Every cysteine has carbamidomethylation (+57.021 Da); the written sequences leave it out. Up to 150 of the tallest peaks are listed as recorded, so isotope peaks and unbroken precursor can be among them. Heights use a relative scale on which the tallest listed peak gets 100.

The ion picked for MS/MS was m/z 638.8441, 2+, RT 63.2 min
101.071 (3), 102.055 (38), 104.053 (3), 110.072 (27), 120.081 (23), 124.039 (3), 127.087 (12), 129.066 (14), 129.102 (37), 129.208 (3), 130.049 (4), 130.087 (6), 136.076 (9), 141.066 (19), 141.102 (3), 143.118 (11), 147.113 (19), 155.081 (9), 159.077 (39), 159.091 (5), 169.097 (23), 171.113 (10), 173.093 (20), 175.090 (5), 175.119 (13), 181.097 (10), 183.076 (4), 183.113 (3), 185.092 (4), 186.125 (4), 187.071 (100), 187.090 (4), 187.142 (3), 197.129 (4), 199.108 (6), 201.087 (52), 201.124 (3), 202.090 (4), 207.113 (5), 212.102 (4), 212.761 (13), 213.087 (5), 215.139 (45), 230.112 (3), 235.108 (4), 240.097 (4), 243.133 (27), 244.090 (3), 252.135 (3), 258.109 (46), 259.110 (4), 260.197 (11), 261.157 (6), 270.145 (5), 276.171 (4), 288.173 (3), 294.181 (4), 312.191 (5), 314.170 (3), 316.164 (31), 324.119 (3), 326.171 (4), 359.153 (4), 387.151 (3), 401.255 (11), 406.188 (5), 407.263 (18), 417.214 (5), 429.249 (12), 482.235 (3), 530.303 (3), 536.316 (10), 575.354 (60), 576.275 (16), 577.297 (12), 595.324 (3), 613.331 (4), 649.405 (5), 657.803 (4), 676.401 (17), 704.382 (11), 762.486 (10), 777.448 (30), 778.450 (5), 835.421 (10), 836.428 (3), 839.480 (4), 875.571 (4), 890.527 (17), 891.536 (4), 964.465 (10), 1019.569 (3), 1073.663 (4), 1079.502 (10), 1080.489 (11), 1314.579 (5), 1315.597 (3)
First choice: GEAELTTPAFLK
Match confidence: 0.99
Mods: none | Formula: C58H93N13O19 | Intensity explained: 48% | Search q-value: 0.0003
Marked peaks: 102.055 is imm. E | 120.081 is imm. F | 129.102 is y1-H2O | 130.087 is y1-NH3 | 147.113 is y1 | 159.077 is a2 | 187.071 is b2 | 230.112 is a3 | 240.097 is b3-H2O | 252.135 is TPA-H2O internal | 258.109 is b3 | 259.110 is b3 M+1 | 260.197 is y2 | 270.145 is TPA internal | 314.170 is AEL internal | 316.164 is PAF internal | 359.153 is a4 | 387.151 is b4 | 407.263 is y3 | 417.214 is TPAF internal | 429.249 is PAFL internal | 575.354 is y5 | 676.401 is y6 | 777.448 is y7 | 778.450 is y7 M+1 | 890.527 is y8 | 891.536 is y8 M+1 | 1019.569 is y9

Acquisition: The sample originates from Hyphomicrobium sp. MC8b. Recorded for this sample: strain: MC8b; material: cells; medium: mineral minimal medium; time: exponential phase; genome: PRJEB40967. Cleavage enzyme: trypsin. Source instrument: Q Exactive HF.